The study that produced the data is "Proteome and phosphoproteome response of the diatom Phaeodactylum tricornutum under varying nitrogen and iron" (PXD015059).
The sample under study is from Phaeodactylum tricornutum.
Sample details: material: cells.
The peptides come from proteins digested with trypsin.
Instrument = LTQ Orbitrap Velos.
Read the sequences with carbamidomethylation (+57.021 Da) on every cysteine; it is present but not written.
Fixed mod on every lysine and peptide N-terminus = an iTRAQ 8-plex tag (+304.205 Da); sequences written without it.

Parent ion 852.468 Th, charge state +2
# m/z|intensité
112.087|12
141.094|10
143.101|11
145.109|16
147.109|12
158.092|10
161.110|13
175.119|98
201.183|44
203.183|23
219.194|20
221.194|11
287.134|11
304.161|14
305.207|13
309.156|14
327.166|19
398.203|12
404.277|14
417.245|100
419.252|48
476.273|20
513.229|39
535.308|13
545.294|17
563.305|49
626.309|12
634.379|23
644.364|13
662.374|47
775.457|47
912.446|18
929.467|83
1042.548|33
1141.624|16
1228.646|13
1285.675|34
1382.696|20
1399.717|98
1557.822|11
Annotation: 112.087 imm(R-NH3) | 158.092 y1-NH3 | 175.119 y1 | 287.134 y2-NH3 | 304.161 y2 | 309.156 int. PTQ-H2O | 327.166 int. PTQ | 398.203 int. PTQA | 417.245 y3 | 419.252 b1 | 476.273 b2 | 513.229 int. PTQAD | 535.308 a3 | 545.294 b3-H2O | 563.305 b3 | 626.309 int. PTQADI | 634.379 a4 | 644.364 b4-H2O | 662.374 b4 | 775.457 b5 | 912.446 y8-NH3 | 929.467 y8 | 1042.548 y9 | 1141.624 y10 | 1228.646 y11 | 1285.675 y12
Sequence: NGSVLPTQADIER
Confidence: very strong
Intensity explained: 72%; Bonds covered: 8 of 12; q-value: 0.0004; Source protein: Geranylgeranyl diphosphate reductase, chloroplastic (PTTT1_LOCUS1495, A0A8J9T4A5); Protein positions: 252-264; Organism: Phaeodactylum tricornutum; Precursor neutral mass: 1702.921 Da; Stretches of unproven order: P6-D10